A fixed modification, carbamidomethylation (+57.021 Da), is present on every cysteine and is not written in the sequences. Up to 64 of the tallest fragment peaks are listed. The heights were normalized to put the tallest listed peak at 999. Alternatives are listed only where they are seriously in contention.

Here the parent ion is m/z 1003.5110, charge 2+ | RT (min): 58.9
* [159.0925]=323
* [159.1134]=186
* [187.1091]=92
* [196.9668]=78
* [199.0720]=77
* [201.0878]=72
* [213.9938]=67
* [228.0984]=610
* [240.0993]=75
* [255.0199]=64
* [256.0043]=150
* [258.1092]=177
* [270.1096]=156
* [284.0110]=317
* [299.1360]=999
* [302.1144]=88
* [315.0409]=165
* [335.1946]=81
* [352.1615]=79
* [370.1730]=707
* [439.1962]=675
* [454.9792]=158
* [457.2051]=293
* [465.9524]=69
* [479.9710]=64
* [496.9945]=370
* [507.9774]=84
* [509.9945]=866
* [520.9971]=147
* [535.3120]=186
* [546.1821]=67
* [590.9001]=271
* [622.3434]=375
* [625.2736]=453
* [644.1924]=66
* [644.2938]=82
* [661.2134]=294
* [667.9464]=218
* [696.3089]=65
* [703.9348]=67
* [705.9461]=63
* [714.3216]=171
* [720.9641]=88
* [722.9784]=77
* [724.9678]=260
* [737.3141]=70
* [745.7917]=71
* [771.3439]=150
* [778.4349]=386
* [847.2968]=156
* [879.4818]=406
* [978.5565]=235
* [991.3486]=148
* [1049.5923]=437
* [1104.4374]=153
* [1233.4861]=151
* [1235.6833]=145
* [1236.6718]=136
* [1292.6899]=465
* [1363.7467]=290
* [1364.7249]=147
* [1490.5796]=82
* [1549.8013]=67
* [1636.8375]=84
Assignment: [+42.0106]-GGAAASWAGWAVTGVSSLTSK, very high, 99%
PTMs: acetylation on the N-terminus
Elemental formula: C89H136N24O29
Bond coverage: 13 of 20
Residues the ladder does not order: G1-A3, W7-A8, G14-V15, S17-L18, T19-K21
Interpreted peaks: y3 +TSK (335.1946) | y5 +SL (535.3120) | y6 +S (622.3434) | y8 +GV (778.4349) | y9 +T (879.4818) | y10 +V (978.5565) | y11 +A (1049.5923) | y12 +W (1235.6833) | y13 +G (1292.6899) | y15 +WA (1549.8013) | y16 +S (1636.8375) | b3 +[+42.0106]-GGA (228.0984) | b4 +A (299.1360) | b5 +A (370.1730) | b6 +S (457.2051) | b8 +WA (714.3216) | b9 +G (771.3439) | b5-H2O (352.1615) | b6-H2O (439.1962) | b7-H2O (625.2736) | b8-H2O (696.3089) | internal VS-CO (159.1134) | internal VS (187.1091) | imm. W (159.0925)

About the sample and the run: Sample source (organism): Homo sapiens. Fragmentation by HCD.